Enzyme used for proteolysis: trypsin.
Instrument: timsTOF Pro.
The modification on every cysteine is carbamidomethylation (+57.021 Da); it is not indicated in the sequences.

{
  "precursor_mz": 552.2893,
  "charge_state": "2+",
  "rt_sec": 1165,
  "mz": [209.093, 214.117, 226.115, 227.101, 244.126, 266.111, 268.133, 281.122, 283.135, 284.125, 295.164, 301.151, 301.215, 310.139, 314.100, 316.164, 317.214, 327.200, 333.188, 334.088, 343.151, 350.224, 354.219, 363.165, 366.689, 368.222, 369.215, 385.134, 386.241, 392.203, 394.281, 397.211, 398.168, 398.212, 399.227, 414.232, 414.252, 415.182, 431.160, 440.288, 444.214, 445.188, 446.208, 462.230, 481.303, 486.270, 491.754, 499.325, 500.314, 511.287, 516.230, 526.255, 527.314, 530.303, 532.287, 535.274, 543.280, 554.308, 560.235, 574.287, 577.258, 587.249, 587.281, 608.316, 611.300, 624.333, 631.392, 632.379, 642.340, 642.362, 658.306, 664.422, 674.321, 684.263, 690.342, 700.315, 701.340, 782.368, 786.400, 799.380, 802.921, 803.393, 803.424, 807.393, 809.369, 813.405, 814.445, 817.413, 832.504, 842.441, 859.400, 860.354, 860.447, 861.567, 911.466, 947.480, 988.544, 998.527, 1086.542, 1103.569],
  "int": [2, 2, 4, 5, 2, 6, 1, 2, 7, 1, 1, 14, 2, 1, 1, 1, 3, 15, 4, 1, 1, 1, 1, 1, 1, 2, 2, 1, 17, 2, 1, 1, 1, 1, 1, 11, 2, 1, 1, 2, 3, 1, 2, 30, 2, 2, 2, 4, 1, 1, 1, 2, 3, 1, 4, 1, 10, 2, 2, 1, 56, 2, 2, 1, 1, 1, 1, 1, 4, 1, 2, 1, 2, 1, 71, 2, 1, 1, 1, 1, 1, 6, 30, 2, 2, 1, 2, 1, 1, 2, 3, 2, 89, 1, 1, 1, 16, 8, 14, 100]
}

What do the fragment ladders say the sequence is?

For the precursor at m/z 552.2893 in charge state 2+, the neutral mass is 1102.564 Da.

Stepping through the y ions from the C-terminus, beginning from water plus a proton (19.018):
y ion 333.188: +314.170 = a gap that may be K + W (this step gives no order)
y ion 462.230: +129.042 = E
y ion 577.258: +115.028 = D
y ion 690.342: +113.084 = L/I
y ion 803.424: +113.082 = L/I
y ion 860.447: +57.023 = G
y ion 988.544: +128.097 = K
Gap between the last y ion and the whole peptide (MH+): 115.03 = D

b series, read from the N-terminus, starting from a proton (1.007):
b2 244.126: +243.119 = a gap that may be D + K, or G + W, or R + S (this step gives no order)
b3 301.151: +57.025 = G
b4 414.232: +113.081 = L/I
b5 527.314: +113.082 = L/I
b6 642.340: +115.026 = D

The steps fix DKGLLDE(314.170 Da), where a mass stands for residues that they leave open. L stands for leucine or isoleucine, which have the same mass.

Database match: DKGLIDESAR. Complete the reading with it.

The gap of 314.170 is SAR, calculated 314.170.
The whole peptide comes to 1102.562 Da, against 1102.564 measured.

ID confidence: high, 99%
Ion assignments: 333.188 y3, 462.230 y4, 577.258 y5, 690.342 y6, 803.424 y7, 860.447 y8, 988.544 y9, 244.126 b2, 301.151 b3, 414.232 b4, 527.314 b5, 642.340 b6, 316.164 y3-NH3, 444.214 y4-H2O, 560.235 y5-NH3, 786.400 y7-NH3, 842.441 y8-H2O, 226.115 b2-H2O, 227.101 b2-NH3, 283.135 b3-H2O, 284.125 b3-NH3, 397.211 b4-NH3, 624.333 b6-H2O, 386.241 a4, 499.325 a5, 543.280 precursor-H2O^2+, 1103.569 precursor